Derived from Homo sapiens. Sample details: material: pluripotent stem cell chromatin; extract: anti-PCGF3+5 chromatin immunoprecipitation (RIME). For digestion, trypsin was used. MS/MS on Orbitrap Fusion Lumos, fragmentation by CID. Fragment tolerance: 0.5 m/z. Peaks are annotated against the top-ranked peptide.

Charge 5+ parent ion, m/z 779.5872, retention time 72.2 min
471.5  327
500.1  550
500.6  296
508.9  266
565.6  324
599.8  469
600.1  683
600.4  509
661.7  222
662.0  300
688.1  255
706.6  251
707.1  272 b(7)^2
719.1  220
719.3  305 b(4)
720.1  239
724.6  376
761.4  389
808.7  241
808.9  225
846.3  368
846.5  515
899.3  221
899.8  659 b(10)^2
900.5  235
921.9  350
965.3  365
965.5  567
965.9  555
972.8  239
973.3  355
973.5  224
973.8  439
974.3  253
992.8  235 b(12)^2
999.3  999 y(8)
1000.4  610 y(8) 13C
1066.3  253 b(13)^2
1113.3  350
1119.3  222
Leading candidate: (tmtpro)-ADNNFNK(tmtpro)EQQN(deam)AFYEILNMPNLNEEQR with an M+1 precursor
Certainty: doubtful
Competing matches: (tmtpro)-ADNNFNK(tmtpro)EQQ(deam)NAFYEILNMPNLNEEQR with an M+1 precursor (doubtful)
Observed mass: 3892.900 Da (M+1 peak)